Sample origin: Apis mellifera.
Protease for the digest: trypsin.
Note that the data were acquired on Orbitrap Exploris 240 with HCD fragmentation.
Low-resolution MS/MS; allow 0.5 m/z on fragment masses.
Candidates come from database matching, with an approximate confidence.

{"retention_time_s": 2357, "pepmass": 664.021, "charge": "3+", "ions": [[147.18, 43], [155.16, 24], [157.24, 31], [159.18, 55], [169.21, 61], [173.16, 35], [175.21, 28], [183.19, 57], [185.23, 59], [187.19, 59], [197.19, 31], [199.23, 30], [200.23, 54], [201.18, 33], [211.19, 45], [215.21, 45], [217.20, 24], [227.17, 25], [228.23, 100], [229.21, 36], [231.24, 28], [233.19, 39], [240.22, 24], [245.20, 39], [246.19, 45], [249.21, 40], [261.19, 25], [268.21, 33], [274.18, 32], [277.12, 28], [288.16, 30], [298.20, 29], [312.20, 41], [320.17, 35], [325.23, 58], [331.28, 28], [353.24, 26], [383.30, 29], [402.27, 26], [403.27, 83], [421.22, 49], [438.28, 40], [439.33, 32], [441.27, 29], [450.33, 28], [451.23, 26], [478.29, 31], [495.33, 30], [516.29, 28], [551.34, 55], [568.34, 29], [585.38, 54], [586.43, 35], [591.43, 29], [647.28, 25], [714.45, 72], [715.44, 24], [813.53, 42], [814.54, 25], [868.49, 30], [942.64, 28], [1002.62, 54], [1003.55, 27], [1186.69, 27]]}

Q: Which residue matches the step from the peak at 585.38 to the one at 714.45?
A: Taking the difference yields 129.07, in agreement with glutamate (E), residue mass 129.04.

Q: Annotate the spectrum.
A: 147.18 -> y1 | 228.23 -> y2-H2O | 240.22 -> a3 | 246.19 -> y2 | 268.21 -> b3 | 353.24 -> b7^2+ or a4 | 383.30 -> y3 | 495.33 -> b5 | 568.34 -> y5-NH3 | 585.38 -> y5 | 591.43 -> b6-NH3 | 714.45 -> y6 | 715.44 -> y6 isotope | 813.53 -> y7 | 814.54 -> y7 isotope | 942.64 -> y8 | 1186.69 -> y10

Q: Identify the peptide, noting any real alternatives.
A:
1. LGPLNLPVDEEVETTHVK (99%)